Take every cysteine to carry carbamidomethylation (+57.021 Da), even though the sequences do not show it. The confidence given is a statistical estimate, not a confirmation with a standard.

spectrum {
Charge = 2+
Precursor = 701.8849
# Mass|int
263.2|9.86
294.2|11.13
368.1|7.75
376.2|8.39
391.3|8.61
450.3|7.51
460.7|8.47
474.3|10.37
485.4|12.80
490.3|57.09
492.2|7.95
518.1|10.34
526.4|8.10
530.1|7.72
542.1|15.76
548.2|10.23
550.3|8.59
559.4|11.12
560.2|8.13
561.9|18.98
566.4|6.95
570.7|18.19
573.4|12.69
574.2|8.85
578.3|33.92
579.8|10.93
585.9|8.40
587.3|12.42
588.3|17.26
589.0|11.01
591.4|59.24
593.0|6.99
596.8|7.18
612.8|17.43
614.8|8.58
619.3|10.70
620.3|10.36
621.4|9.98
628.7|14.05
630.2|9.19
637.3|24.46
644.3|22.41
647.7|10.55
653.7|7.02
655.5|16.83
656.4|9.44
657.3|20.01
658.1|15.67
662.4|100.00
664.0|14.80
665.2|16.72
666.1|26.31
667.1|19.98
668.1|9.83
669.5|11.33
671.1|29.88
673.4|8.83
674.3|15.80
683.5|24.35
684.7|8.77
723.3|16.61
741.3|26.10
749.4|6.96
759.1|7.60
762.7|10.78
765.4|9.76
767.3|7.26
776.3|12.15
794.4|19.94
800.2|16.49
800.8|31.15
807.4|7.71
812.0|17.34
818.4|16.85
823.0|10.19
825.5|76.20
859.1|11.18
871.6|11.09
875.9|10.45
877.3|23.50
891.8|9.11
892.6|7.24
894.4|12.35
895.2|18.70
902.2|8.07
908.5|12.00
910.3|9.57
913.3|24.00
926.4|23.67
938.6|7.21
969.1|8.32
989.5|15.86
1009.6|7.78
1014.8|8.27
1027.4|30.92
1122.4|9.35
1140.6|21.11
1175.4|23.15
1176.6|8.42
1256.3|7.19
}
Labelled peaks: 294.2: y_2+, 490.3: y_4+, 591.4: y_5+, 662.4: y_6+, 825.5: y_7+, 926.4: y_8+, 1027.4: y_9+, 1140.6: y_10+, 263.2: b_2+, 376.2: b_3+, 578.3: b_5+, 741.3: b_6+, 913.3: b_8+, 807.4: y_7-H2O+, 1009.6: y_9-H2O+, 723.3: b_6-H2O+, 794.4: b_7-H2O+, 550.3: a_5+
Interpretation: VYLTTYATPVFK
Assignment confidence: secure
Lower-ranked matches: -
Monoisotopic mass: 1401.7544 Da
Precursor error: +0.6 ppm
Explained intensity: 34%
Bonds covered: 8 of 11
Protein match: Protein ECM30 (ECM30, Q06673)
Protein positions: 683-694

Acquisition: Species: Saccharomyces cerevisiae. His6-Ssa1 affinity purification; SDS-PAGE gel plug, reduction, alkylation, trypsin digestion; C8 trap and C18 nano-LC 90 min gradient; Q Exactive Orbitrap data-dependent HCD MS/MS; MaxQuant LFQ. Proteolysis was carried out with trypsin. Fragment tolerance: 0.5 m/z.